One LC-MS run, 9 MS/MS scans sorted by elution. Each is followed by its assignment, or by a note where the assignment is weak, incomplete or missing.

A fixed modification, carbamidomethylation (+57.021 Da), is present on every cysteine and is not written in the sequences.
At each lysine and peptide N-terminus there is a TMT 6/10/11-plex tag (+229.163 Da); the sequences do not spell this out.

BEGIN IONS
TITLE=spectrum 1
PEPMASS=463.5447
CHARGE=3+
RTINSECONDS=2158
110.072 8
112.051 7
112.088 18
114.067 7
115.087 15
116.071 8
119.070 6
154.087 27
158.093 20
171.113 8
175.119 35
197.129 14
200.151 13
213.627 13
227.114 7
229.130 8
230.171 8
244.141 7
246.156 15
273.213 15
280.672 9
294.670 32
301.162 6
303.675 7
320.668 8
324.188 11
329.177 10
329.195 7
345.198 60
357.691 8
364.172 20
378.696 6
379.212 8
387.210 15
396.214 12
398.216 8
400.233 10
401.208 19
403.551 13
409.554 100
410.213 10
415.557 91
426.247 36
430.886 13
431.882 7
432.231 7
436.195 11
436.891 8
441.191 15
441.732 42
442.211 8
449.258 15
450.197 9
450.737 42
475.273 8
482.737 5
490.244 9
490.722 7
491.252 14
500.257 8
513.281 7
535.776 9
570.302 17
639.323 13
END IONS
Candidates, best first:
#1 DSRS[Phospho]GSPM[Oxidation]AR (uncertain)
#2 DSRSGS[Phospho]PM[Oxidation]AR (outside chance)
Fragment matches (top candidate): b1 = 345.198, y4-CH4SO = 426.247, y1 = 175.119, b3 2+ = 294.670, y1-NH3 = 158.093, b6-H3PO4 2+ = 401.208, Imm-R-NH3 = 112.088, y6-CH4SO = 570.302, b6-H2O 2+ = 441.191, y2 = 246.156, parent-H3PO4 3+ = 430.886, b4-H3PO4 2+ = 329.177, y4 = 490.244, b6 2+ = 450.197, parent-CH4SO 3+ = 442.211, b5-H3PO4 2+ = 357.691, y2-NH3 = 229.130, whole tag = 230.171, b2 = 432.231, y3-CH4SO = 329.195, y5-CH4SO = 513.281

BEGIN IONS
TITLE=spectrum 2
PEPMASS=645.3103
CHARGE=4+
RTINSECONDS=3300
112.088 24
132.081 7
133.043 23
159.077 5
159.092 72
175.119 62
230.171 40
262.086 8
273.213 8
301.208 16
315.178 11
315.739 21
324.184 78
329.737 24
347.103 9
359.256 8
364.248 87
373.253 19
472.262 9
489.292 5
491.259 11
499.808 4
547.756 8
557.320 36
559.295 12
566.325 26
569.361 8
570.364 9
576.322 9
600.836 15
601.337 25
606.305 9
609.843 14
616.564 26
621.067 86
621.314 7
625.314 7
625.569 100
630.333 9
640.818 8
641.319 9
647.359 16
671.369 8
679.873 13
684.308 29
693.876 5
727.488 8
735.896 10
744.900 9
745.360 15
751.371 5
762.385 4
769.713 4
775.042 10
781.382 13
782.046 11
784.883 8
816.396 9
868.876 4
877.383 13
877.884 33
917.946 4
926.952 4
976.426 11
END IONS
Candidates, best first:
#1 AKS[Phospho]PSSDSWTCADASTGRR (probable)
Fragment matches: b3-H3PO4 2+ = 364.248, y6 2+ = 324.184, Imm-W = 159.092, y1 = 175.119, whole tag = 230.171, b7-H3PO4 2+ = 557.320, y12 2+ = 684.308, b2 2+ = 329.737, Imm-R-NH3 = 112.088, Imm-C(cam) = 133.043, b1 = 301.208, y6 = 647.359, y7-NH3 = 745.360, b8-H3PO4 2+ = 600.836, y16 2+ = 877.383, y5-NH3 = 559.295, y9-NH3 = 976.426, y6-H2O 2+ = 315.178, y5 = 576.322, y8-NH3 = 816.396, y6-NH3 = 630.333, b7 2+ = 606.305, y4-NH3 = 472.262, int. CAD = 347.103, int. TC = 262.086, a1 = 273.213, b3-H3PO4 = 727.488, y10 2+ = 547.756, int. AS = 159.077, y4 = 489.292, b9-H3PO4 2+ = 693.876, b6-H3PO4 2+ = 499.808, y7 = 762.385, y16-NH3 2+ = 868.876

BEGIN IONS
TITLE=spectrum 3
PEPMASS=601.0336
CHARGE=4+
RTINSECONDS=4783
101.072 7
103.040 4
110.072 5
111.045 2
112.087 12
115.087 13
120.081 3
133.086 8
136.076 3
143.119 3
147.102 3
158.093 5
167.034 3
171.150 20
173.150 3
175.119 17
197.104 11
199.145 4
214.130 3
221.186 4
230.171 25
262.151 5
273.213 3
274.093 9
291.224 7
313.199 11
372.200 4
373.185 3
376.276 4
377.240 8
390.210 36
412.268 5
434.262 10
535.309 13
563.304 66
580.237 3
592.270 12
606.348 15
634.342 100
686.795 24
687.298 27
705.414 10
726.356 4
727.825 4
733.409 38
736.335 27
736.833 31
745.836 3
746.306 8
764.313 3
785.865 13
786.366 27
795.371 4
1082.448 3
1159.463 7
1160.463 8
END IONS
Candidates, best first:
#1 FGEAVVVGRPGS[Phospho]GDGDSDQSR (secure)
Fragment matches: b4 = 634.342, b3 = 563.304, b5 = 733.409, y3 = 390.210, y15-H3PO4 2+ 13C = 736.833, y14-H3PO4 2+ 13C = 687.298, y15-H3PO4 2+ = 736.335, whole tag = 230.171, y14-H3PO4 2+ = 686.795, int. VV-CO = 171.150, y1 = 175.119, a4 = 606.348, y16-H3PO4 2+ = 785.865, a3 = 535.309, y5 = 592.270, Imm-R-NH3 = 112.087, int. VGR = 313.199, b2 = 434.262, a5 = 705.414, y12-H3PO4 13C = 1160.463, y7-H2O = 746.306, b1 = 377.240, y12-H3PO4 = 1159.463, Imm-Q = 101.072, int. VVGR = 412.268, y1-NH3 = 158.093, y2 = 262.151, y3-H2O = 372.200, int. VV = 199.145, Imm-F = 120.081, int. GR = 214.130, y7 = 764.313, y12-H3PO4 2+ = 580.237, y3-NH3 = 373.185

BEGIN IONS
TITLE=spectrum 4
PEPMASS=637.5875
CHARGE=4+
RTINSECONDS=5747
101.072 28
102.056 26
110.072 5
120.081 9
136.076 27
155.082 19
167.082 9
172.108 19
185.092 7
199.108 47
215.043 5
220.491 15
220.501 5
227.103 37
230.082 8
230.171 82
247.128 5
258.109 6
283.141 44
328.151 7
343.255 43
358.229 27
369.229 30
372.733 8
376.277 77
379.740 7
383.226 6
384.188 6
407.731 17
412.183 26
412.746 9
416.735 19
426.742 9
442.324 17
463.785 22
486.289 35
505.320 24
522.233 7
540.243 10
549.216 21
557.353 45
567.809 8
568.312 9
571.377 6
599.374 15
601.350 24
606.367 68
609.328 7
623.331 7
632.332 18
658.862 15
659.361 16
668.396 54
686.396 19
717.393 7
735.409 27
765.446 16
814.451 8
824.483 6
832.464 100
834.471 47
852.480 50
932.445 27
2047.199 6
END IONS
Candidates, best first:
#1 QQLS[Phospho]PSPGQEAGILPETEK (probable)
#2 QQLSPS[Phospho]PGQEAGILPETEK (outside chance)
Fragment matches (top candidate): y5 = 832.464, whole tag = 230.171, y1 = 376.277, y3 = 606.367, b4-H3PO4 = 668.396, b6-H3PO4 = 852.480, int. PE-CO = 199.108, int. PGQ = 283.141, int. PE = 227.103, b2 = 486.289, Imm-Q = 101.072, b1 = 358.229, y4 = 735.409, b6-H2O = 932.445, Imm-E = 102.056, int. PGQE = 412.183, y2 = 505.320, y5 2+ = 416.735, int. PG = 155.082, y5-H2O 2+ = 407.731, b5-H3PO4 = 765.446, b3 = 599.374, int. PGQEAG = 540.243, int. PS-H2O = 167.082, y5-H2O = 814.451, int. PET = 328.151, y4-H2O = 717.393, int. PS = 185.092, a3 = 571.377, int. QE = 258.109

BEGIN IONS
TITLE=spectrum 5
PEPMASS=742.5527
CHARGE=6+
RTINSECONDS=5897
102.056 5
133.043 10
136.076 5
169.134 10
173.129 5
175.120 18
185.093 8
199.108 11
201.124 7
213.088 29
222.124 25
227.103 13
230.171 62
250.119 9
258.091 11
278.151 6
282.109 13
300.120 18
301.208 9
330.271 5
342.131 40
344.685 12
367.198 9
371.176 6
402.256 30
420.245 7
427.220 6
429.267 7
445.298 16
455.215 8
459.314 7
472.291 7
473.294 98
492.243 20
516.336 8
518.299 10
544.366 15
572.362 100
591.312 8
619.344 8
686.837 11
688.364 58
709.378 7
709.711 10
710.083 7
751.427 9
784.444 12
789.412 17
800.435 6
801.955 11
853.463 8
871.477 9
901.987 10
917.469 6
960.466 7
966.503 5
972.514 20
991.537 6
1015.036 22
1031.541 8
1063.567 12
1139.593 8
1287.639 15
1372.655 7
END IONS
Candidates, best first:
#1 ATAVPDSLCKTPEDIST[Phospho]PPEGTKPCLQTPVTSER (favoured)
#2 ATAVPDSLCKTPEDIS[Phospho]TPPEGTKPCLQTPVTSER (outside chance)
Fragment matches (top candidate): b4 = 572.362, b3 = 473.294, whole tag = 230.171, y6 = 688.364, int. PED = 342.131, b2 = 402.256, int. PD = 213.088, y16 2+ = 1015.036, y4 = 492.243, b14 2+ = 972.514, y1 = 175.120, int. PDS = 300.120, y7 = 789.412, a3 = 445.298, a4 = 544.366, y11 = 1287.639, int. PE = 227.103, int. PDS-H2O = 282.109, b6 = 784.444, y6 2+ = 344.685, y17 2+ = 1063.567, int. PC = 258.091, b11 2+ = 801.955, int. TP = 199.108, y17 3+ 13C = 709.711, int. CK = 518.299, y14 2+ = 901.987, Imm-C(cam) = 133.043, b1 = 301.208, b7 = 871.477, b10 2+ = 751.427, int. CKT = 619.344, y5 = 591.312, b7-H2O = 853.463, int. GTK = 516.336, int. PD-CO = 185.093, int. PEDI = 455.215, int. KT = 459.314, y17 3+ = 709.378, int. SL = 201.124, int. PCL = 371.176, y8 = 917.469, Imm-E = 102.056, y15 2+ = 966.503, int. SL-CO = 173.129

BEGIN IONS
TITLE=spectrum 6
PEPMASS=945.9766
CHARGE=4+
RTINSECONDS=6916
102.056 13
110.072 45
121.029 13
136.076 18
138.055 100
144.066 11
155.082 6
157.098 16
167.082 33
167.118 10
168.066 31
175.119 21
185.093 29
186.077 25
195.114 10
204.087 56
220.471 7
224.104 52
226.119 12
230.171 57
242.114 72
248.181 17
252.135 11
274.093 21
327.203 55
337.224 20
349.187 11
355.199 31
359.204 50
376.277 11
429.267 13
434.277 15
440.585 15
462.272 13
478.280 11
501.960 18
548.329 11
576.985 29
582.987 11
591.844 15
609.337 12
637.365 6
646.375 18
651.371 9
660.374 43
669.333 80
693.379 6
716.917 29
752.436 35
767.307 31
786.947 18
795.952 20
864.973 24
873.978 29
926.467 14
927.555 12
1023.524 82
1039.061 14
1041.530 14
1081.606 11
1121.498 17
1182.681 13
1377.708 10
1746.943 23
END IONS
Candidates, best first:
#1 RLNNLSPASHLASSS[Phospho]PPPGLPSGLPSGLPSGS[Phospho]PSR (uncertain)
#2 RLNNLSPASHLASS[Phospho]SPPPGLPSGLPSGLPSGS[Phospho]PSR (outside chance)
#3 RLNNLSPASHLAS[Phospho]SSPPPGLPSGLPSGLPSGS[Phospho]PSR (outside chance)
#4 RLNNLSPASHLASSS[Phospho]PPPGLPSGLPSGLPS[Phospho]GSPSR (outside chance)
Fragment matches (top candidate): y11-H3PO4 = 1023.524, y7-H3PO4 = 669.333, int. PSG = 242.114, whole tag = 230.171, int. PSG-H2O = 224.104, y3 = 359.204, Imm-H = 110.072, b10 2+ = 660.374, b12 2+ = 752.436, int. SP-H2O = 167.082, y7 = 767.307, int. GLPS = 355.199, b15-H3PO4 2+ = 873.978, b11 2+ = 716.917, int. SP = 185.093, b15-H3PO4 = 1746.943, y1 = 175.119, b13 2+ = 795.952, b12 3+ = 501.960, b13-H2O 2+ = 786.947, y11 = 1121.498, int. SP-CO = 157.098, b10 3+ = 440.585, b9 2+ = 591.844, y10-H3PO4 = 926.467, b9 = 1182.681, int. PPPGL = 462.272, b6 = 927.555, int. PPPG = 349.187, int. PPG = 252.135, b11 3+ = 478.280, b8 2+ = 548.329, y15-H3PO4 = 1377.708, int. PP-CO = 167.118, int. PP = 195.114, b10-H2O 2+ = 651.371, int. PG = 155.082

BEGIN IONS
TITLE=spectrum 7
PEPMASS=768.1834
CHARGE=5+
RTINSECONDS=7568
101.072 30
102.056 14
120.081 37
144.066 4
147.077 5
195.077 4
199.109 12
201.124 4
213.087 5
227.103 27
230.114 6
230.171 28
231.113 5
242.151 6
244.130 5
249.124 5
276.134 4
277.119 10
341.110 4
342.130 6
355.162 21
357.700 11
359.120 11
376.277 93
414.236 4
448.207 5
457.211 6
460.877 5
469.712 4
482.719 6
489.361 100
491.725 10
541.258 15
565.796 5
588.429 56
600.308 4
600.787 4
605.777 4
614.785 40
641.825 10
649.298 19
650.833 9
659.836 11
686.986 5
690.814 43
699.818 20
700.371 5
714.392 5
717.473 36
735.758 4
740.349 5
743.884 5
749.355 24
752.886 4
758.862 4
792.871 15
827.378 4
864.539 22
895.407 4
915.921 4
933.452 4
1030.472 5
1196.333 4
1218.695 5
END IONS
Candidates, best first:
#1 RCS[Phospho]VTSVESTVSSGTQTAIQDDPEQFEVIK (probable)
Fragment matches: y2 = 489.361, y1 = 376.277, y3 = 588.429, b8 2+ = 614.785, Imm-F = 120.081, y4 = 717.473, Imm-Q = 101.072, whole tag = 230.171, int. PE = 227.103, b11-H2O 2+ = 749.355, y5 = 864.539, int. PEQ = 355.162, b10-H2O 2+ = 699.818, b9-H2O 2+ = 649.298, b7-H2O 2+ = 541.258, b12-H2O 2+ = 792.871, Imm-E = 102.056, int. PE-CO = 199.109, int. QDD = 359.120, b10-H3PO4 2+ = 659.836, b4-H3PO4 2+ = 357.700, int. FE = 277.119, b6-H2O 2+ = 491.725, int. IQ = 242.151, int. DPE = 342.130, b5 2+ = 457.211, int. TQ = 230.114, int. DP = 213.087, b5-H2O 2+ = 448.207, int. FE-CO = 249.124, b8-H3PO4 2+ = 565.796, b17-NH3 2+ = 1030.472, y8 = 1218.695, b4-H3PO4 = 714.392, b8-H2O 2+ = 605.777, int. QF = 276.134, int. VT = 201.124, b5-H2O = 895.407, b12-H3PO4 2+ = 752.886, int. QTAI = 414.236

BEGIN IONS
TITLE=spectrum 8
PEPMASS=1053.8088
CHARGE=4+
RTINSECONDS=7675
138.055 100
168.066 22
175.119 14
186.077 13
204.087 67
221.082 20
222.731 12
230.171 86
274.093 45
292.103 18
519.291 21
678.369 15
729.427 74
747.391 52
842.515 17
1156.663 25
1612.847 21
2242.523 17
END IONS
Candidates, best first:
#1 FVSDS[Phospho]PKDAKEPLSTTEPTEEGSGILPLGSVTR (favoured)
Fragment matches: whole tag = 230.171, y7 = 729.427, b5-H3PO4 = 747.391, y12 = 1156.663, y16 = 1612.847, y5 = 519.291, y8 = 842.515, b4 = 678.369, y1 = 175.119

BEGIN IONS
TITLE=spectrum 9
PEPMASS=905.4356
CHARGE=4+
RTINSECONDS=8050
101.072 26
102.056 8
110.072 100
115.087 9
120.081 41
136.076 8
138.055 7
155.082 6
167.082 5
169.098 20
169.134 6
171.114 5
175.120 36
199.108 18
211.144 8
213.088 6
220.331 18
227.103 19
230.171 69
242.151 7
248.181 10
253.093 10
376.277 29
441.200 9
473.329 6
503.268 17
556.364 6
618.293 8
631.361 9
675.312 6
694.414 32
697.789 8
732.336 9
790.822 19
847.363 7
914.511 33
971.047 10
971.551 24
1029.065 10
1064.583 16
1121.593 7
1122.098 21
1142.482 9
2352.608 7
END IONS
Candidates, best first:
#1 ASDDGGDS[Phospho]PEHDADIPEVDLFQLQVNTLRR (probable)
Fragment matches: Imm-H = 110.072, whole tag = 230.171, Imm-F = 120.081, y1 = 175.120, y15 2+ = 914.511, y11 2+ = 694.414, Imm-Q = 101.072, y16 2+ 13C = 971.551, int. PE = 227.103, b14-H3PO4 2+ = 790.822, int. PE-CO = 199.108, b3 = 503.268, y16 2+ = 971.047, int. HD = 253.093, int. PEVD = 441.200, b6 = 732.336, b10-H3PO4 = 1142.482, b4 = 618.293, Imm-E = 102.056, int. IP = 211.144, b12-H3PO4 2+ = 697.789, b7 = 847.363, y19 2+ = 1121.593, int. QL = 242.151, b5 = 675.312

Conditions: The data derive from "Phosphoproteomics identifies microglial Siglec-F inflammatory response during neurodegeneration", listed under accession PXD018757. Biological source: Mus musculus. Experimental condition: method: TMT labelled, phosphopeptide enrichment, LC-MS/MS. For digestion, trypsin was used. The fragmentation method was HCD.